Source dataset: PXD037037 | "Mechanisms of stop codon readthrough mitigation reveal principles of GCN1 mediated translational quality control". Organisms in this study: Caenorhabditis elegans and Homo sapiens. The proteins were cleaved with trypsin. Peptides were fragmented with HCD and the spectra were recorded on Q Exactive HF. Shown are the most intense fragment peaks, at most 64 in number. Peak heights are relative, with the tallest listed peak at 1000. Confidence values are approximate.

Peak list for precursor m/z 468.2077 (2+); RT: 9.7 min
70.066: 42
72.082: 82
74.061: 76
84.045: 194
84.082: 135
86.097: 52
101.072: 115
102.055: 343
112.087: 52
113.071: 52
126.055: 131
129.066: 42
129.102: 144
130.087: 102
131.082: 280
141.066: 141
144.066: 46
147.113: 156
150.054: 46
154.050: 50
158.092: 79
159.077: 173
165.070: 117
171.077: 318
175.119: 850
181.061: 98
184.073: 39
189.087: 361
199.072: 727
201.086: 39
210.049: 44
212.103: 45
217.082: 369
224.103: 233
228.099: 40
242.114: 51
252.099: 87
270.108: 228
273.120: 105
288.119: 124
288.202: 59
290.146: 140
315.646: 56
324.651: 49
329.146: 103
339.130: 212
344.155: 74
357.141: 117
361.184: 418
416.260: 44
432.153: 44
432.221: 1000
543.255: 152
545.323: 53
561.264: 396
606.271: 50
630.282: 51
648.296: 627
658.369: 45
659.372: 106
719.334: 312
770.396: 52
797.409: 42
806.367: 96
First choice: ESASEAADR
Match probability: 99%
Next best: none
Modifications: none
Chemical formula: C35H58N12O18
Explained intensity: 71%
Bond coverage: 8 of 8
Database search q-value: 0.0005
Source protein: Plant Late Embryo Abundant (LEA) related (lea-1, H2FLL1)
Location: 218-226
Order not fixed by the main ion series: none
Identified fragments:
70.066: 42 "?"
72.082: 82 "?"
74.061: 76 "?"
84.045: 194 "imm(E-H2O)"
84.082: 135 "?"
86.097: 52 "?"
101.072: 115 "?"
102.055: 343 "a(1)"
112.087: 52 "imm(R-NH3)"
113.071: 52 "?"
126.055: 131 "?"
129.066: 42 "?"
129.102: 144 "?"
130.087: 102 "?"
131.082: 280 "internal-SA-CO"
141.066: 141 "internal-SA-H2O"
144.066: 46 "?"
147.113: 156 "?"
150.054: 46 "?"
154.050: 50 "?"
158.092: 79 "y(1)-NH3"
159.077: 173 "internal-SA"
165.070: 117 "?"
171.077: 318 "?"
175.119: 850 "y(1)"
181.061: 98 "?"
184.073: 39 "?"
189.087: 361 "a(2)"
199.072: 727 "b(2)-H2O"
201.086: 39 "internal-EA"
210.049: 44 "?"
212.103: 45 "?"
217.082: 369 "b(2)"
224.103: 233 "?"
228.099: 40 "?"
242.114: 51 "?"
252.099: 87 "?"
270.108: 228 "b(3)-H2O"
273.120: 105 "y(2)-NH3"
288.119: 124 "b(3)"
288.202: 59 "?"
290.146: 140 "y(2)"
315.646: 56 "y(6)-H2O^2"
324.651: 49 "y(6)^2"
329.146: 103 "?"
339.130: 212 "?"
344.155: 74 "y(3)-NH3"
357.141: 117 "b(4)-H2O"
361.184: 418 "y(3)"
416.260: 44 "?"
432.153: 44 "?"
432.221: 1000 "y(4)"
543.255: 152 "y(5)-H2O"
545.323: 53 "?"
561.264: 396 "y(5)"
606.271: 50 "?"
630.282: 51 "y(6)-H2O"
648.296: 627 "y(6)"
658.369: 45 "?"
659.372: 106 "?"
719.334: 312 "y(7)"
770.396: 52 "?"
797.409: 42 "?"
806.367: 96 "y(8)"